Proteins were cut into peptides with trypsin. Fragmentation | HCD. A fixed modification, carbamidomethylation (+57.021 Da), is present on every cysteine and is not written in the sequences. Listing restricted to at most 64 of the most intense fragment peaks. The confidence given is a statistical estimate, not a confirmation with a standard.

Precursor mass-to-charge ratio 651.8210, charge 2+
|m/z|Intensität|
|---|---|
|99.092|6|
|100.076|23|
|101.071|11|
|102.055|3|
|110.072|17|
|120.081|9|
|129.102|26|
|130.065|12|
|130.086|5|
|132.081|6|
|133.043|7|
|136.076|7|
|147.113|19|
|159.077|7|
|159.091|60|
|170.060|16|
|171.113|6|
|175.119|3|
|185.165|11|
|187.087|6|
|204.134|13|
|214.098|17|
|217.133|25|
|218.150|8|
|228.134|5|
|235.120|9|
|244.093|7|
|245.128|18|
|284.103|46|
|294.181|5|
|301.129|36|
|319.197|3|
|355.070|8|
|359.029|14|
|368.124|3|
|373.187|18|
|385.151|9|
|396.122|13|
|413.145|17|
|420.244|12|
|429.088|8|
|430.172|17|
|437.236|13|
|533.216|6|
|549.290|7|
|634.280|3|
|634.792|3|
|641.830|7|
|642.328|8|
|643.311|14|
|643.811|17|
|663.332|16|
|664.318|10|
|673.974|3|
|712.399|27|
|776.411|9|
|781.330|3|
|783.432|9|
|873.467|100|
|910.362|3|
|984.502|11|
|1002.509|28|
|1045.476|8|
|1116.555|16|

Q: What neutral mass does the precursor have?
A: The calculation (m/z − 1.00728) × 2 returns 1301.627 Da.

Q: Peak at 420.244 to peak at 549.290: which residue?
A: Observed difference: 129.046. Matching residue: glutamate (E). Residue mass: 129.043.

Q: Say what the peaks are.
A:
873.47 y8
159.09 W immonium
284.10 b2-NH3
301.13 b2
1002.51 y9
129.10 y1-H2O
147.11 y1
413.15 b3-NH3
643.81 parent-NH3²⁺ iso1
430.17 b3
663.33 y6
1116.56 y10
643.31 parent-NH3²⁺
437.24 y8²⁺
420.24 y4
984.50 y9-H2O
776.41 y7
218.15 y2
244.09 int(NE)
549.29 y5
130.09 y1-NH3
228.13 int(LN)
319.20 y3
102.06 E immonium

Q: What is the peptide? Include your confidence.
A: WNEPLNETTAK (0.99)

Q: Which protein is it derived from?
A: Zinc finger MYM-type protein 1 (ZMYM1, Q5SVZ6), residues 1001 to 1011.

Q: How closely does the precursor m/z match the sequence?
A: The calculated value is m/z 651.8199, and the resulting error is +1.7 ppm.

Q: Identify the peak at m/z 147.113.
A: The signal at m/z 147.113 corresponds to y1, namely the last residue (K), charge 1+.